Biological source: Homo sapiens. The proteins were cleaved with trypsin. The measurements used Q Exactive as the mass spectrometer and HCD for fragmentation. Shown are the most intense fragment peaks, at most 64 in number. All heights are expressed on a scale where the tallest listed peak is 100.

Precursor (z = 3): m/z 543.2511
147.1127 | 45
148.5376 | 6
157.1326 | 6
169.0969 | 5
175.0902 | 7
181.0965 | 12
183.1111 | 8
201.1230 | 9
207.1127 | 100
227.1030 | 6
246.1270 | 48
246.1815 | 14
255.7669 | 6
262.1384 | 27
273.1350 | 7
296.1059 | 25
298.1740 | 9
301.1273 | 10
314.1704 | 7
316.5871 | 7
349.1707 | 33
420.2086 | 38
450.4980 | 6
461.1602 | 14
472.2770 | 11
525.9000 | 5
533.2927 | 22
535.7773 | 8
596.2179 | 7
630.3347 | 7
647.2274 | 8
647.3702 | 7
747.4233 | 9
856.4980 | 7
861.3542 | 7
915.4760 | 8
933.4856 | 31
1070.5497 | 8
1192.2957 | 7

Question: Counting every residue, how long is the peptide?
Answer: Length: 14 residues.

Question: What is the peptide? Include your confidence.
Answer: AYC(+57.02)YHGETLLASDK
How sure: almost certain

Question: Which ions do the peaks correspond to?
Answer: {"147.1127": "y1", "175.0902": "y3^2", "207.1127": "a2", "262.1384": "y2", "273.1350": "internal-YH-28", "301.1273": "internal-YH", "349.1707": "y3", "420.2086": "y4", "461.1602": "internal-C(+57.02)YH", "533.2927": "y5", "535.7773": "y10^2", "747.4233": "y7", "915.4760": "y9-18", "933.4856": "y9", "1070.5497": "y10"}

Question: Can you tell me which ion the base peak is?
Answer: At m/z 207.1127: a2, corresponding to the first 2 residues (AY), charge 1+, minus CO.

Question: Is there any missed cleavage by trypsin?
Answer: No.